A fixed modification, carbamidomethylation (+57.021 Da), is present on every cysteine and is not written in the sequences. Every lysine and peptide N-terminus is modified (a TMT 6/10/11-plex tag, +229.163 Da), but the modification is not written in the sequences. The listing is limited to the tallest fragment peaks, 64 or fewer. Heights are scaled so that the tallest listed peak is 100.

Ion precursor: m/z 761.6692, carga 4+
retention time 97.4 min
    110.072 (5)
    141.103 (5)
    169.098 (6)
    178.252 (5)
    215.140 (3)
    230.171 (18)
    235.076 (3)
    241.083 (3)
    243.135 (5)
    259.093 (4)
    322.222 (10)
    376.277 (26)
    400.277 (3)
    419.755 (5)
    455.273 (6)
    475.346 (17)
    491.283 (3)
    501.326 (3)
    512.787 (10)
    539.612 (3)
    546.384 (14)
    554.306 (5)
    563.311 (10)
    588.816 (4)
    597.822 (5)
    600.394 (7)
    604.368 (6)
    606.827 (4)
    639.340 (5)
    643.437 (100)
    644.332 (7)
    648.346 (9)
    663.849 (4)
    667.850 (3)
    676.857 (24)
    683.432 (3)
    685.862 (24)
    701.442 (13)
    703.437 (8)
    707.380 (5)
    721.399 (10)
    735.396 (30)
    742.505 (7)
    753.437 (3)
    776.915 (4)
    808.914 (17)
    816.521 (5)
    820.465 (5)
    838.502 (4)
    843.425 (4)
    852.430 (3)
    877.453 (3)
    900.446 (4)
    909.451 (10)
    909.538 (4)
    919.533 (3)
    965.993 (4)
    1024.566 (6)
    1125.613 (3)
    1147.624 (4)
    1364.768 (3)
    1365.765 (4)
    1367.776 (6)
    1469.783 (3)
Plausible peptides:
#1 AVTVTHADTSTGVM[+15.9949]SNLEELVPAVK [99%]
Modified residues: oxidation on M14
Monoisotopic mass: 3042.6313 Da
Precursor error: +5.4 ppm
Taxon: Desulfitobacterium hafniense
Neutral mass: 3042.648 Da
Stretches of unproven order: A1-V2, T11-G12, E18-L20
Explained peaks:
110.072: imm(H)
141.103: int. PA-CO
169.098: int. PA
215.140: int. LE-CO
230.171: tag ion
235.076: int. M[+15.9949]S
241.083: int. EE-H2O
243.135: int. LE
259.093: int. EE
322.222: y4++
376.277: y1
400.277: b2
419.755: b6++
455.273: b7++
475.346: y2
501.326: b3
512.787: b8++
546.384: y3
554.306: b9-H2O++
563.311: b9++
597.822: b10-H2O++
600.394: b4
606.827: b10++
643.437: y4
648.346: b11-H2O++
676.857: b12-H2O++
683.432: b5-H2O
685.862: b12++
701.442: b5
735.396: b13++
742.505: y5
808.914: b14++
838.502: b6
843.425: b15-H2O++
852.430: b15++
900.446: b16-H2O++
909.451: b16++
909.538: b7
965.993: b17++
1024.566: b8
1125.613: b9
1469.783: b13

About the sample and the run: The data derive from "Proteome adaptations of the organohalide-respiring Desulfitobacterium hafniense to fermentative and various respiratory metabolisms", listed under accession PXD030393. The sample comes from Desulfitobacterium hafniense DCB-2. The sample: strain: DCB-2; material: cells; extract: OFF-Gel peptide fraction; fraction: 02. Proteins were proteolysed with trypsin. Fragmentation: HCD; instrument: Orbitrap Fusion Lumos.